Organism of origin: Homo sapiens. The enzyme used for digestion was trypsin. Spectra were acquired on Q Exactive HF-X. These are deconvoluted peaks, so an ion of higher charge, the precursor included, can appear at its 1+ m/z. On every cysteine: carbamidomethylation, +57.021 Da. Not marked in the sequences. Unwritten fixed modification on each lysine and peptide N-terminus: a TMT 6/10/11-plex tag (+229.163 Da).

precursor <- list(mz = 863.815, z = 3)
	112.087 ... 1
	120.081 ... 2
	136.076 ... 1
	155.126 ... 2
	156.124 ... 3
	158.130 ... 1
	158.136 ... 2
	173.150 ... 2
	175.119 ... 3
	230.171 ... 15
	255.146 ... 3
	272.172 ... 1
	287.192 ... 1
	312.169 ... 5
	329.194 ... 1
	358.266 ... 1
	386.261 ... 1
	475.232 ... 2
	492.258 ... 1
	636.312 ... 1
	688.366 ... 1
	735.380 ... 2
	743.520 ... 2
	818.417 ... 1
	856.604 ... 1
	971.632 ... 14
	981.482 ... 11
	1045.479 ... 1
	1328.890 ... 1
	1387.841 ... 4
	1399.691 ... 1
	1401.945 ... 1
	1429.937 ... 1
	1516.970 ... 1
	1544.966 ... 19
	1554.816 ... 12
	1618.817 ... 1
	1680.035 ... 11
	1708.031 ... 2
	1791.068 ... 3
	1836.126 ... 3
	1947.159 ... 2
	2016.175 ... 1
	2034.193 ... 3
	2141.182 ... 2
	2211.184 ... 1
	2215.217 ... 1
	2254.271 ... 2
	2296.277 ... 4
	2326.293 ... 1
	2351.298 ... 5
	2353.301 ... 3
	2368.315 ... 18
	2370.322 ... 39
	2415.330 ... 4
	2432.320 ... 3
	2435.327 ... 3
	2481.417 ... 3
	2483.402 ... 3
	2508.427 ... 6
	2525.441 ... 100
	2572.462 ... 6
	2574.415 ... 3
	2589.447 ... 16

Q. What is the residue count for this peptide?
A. It has 17 residues.

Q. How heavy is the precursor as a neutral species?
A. 2588.423 Da, calculated as (m/z − 1.00728) × 3.

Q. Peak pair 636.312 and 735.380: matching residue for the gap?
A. The separation is 99.068, consistent with valine (V) at residue mass 99.068.

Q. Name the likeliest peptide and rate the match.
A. GVKIDKTDYM[+15.9949]VGSYGPR
Estimated confidence: 99%

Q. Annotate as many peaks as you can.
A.
175.119: y1
272.172: y2
329.194: y3
492.258: y4
636.312: y6
735.380: y7
1045.479: y9
1618.817: y12
287.192: b1
386.261: b2
743.520: b3
856.604: b4
971.632: b5
1328.890: b6
1429.937: b7
1544.966: b8
1708.031: b9
2415.330: b16
255.146: y2-17
312.169: y3-17
475.232: y4-17
818.417: y8-64
981.482: y9-64
1554.816: y12-64
1791.068: b10-64
1947.159: b12-64
2034.193: b13-64
2254.271: b15-64
358.266: a2
1401.945: a7
1516.970: a8
1680.035: a9
2589.447: prec
112.087: imm. R-17
136.076: imm. Y
230.171: whole tag